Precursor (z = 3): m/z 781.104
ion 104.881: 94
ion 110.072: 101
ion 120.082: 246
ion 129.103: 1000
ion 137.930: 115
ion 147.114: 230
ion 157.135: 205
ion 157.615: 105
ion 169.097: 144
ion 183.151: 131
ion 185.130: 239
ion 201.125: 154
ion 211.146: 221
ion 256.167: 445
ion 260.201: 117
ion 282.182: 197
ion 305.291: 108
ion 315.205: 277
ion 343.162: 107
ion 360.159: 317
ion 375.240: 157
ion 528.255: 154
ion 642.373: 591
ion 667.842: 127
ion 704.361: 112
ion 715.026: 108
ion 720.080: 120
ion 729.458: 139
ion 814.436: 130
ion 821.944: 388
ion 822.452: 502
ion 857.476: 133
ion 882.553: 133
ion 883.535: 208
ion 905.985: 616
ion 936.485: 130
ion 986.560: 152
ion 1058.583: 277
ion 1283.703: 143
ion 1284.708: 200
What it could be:
1. LAAFKPAPFDPEAEKDVLAAIK, probability 90%
Chemical formula: C110H173N25O31; Share of listed intensity explained: 65%; Cleavages seen: 9 of 21
Peak annotations: 147.114: y1, 260.201: y2, 729.458: y7, 1283.703: y12, 642.373: y12^2, 821.944: y15^2, 857.476: y16^2, 905.985: y17^2, 185.130: b2, 256.167: b3, 1058.583: b10, 129.103: y1-H2O, 157.135: a2, 169.097: int. PA, 360.159: int. PFD, 120.082: F immonium, 822.452: y15^2 isotope, 1284.708: y12 isotope

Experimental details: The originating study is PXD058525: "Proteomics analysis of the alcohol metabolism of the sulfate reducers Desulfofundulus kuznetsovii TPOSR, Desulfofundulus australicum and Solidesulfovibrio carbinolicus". The sample: material: cells; genotype: wild type; treatment: electron donor: ethanol; dose: 20 mM; medium: sulfate basal medium with cobalt and vitamin B12; time: mid-exponential phase. Proteins were subjected to digestion with trypsin. Spectra from Orbitrap Exploris 480, fragmentation method HCD.